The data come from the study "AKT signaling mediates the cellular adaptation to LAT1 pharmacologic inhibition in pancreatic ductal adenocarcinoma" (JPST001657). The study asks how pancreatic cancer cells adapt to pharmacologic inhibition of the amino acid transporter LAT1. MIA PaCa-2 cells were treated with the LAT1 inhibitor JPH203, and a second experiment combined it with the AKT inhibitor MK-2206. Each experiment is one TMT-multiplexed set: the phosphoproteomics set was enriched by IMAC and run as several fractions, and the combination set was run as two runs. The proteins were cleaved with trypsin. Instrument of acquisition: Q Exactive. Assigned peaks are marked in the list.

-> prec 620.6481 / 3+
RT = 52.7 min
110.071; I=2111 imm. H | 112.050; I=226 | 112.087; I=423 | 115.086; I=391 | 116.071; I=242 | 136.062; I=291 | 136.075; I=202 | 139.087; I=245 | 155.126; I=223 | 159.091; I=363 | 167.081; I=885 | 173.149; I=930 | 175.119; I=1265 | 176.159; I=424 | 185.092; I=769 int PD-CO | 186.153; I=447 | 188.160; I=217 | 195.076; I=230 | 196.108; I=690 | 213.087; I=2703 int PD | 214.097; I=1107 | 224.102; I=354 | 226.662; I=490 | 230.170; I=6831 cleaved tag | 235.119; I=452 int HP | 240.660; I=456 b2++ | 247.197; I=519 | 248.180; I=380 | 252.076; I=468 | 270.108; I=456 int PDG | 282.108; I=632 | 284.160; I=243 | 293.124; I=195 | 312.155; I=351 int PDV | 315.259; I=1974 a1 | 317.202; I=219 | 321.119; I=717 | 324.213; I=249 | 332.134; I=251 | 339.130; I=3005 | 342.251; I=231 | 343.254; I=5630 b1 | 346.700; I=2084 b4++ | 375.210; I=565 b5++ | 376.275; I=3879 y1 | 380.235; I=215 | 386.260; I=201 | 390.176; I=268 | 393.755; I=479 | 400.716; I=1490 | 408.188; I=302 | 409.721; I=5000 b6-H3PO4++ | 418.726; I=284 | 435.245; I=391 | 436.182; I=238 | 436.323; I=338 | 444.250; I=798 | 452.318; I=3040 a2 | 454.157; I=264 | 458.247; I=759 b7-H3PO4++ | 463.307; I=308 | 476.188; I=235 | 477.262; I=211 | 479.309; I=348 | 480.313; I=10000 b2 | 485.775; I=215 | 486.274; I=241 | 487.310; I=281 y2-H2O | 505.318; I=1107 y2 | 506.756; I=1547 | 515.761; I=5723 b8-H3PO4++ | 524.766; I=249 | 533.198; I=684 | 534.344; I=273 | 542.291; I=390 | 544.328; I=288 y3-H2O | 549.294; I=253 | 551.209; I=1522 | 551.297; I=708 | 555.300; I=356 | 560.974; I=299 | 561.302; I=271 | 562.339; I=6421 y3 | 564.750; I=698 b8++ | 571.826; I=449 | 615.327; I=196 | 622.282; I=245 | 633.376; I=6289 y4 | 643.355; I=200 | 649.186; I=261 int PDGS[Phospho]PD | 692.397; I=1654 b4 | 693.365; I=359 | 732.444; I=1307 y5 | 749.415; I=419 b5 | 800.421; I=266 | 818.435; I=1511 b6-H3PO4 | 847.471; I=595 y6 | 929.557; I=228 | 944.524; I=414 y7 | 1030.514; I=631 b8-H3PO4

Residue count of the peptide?
13 amino acid residues.

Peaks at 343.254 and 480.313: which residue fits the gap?
The spacing comes out at 137.059. That corresponds to histidine (H), residue mass 137.059.

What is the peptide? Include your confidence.
[TMT6plex]-LHPDGS[Phospho]PDVAGEK[TMT6plex]
Estimated confidence: confident, 99%

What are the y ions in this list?
y1, y2, y3, y4, y5, y6 and y7.